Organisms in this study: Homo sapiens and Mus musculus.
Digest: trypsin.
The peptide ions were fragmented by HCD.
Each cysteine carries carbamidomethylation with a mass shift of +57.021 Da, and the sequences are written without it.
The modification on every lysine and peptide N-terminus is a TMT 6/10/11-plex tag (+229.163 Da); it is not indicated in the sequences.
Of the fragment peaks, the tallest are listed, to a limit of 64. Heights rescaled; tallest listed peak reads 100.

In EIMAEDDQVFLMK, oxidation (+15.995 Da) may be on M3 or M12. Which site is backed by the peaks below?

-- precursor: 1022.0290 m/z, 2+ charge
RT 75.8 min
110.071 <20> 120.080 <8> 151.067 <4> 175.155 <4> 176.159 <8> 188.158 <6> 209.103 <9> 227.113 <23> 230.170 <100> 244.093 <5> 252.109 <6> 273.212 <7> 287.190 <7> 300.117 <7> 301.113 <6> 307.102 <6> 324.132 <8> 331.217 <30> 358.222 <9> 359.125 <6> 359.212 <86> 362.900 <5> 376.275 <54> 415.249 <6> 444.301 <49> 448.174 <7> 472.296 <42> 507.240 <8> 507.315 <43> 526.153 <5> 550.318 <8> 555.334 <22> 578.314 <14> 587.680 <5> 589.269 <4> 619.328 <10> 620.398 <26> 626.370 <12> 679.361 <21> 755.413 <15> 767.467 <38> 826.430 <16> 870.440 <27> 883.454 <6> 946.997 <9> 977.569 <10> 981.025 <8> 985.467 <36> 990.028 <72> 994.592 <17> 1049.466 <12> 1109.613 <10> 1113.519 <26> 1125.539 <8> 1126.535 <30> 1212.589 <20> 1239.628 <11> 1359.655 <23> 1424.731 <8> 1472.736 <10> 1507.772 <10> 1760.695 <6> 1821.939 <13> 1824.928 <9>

M3 fits y2 at 507.315, y3 at 620.398 and y4 at 767.467; the alternative, M12, fails to. With the modification at M3, the peptide reads EIM(ox)AEDDQVFLMK.

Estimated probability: 0.99
Peaks accounted for: 230.170: cleaved tag, 359.212: b1, 990.028: precursor-CH4SO++, 376.275: y1, 444.301: a2, 507.315: y2, 472.296: b2, 767.467: y4, 985.467: b7-CH4SO, 331.217: a1, 870.440: b6-CH4SO, 1113.519: b8-CH4SO, 620.398: y3, 1359.655: b10-CH4SO, 555.334: b3-CH4SO, 1212.589: b9-CH4SO, 994.592: y6, 755.413: b5-CH4SO, 1049.466: b7, 626.370: b4-CH4SO, 1507.772: y11-CH4SO, 1109.613: y7, 1472.736: b11-CH4SO, 619.328: b3, 977.569: y6-NH3, 1424.731: y10, 120.080: Imm-F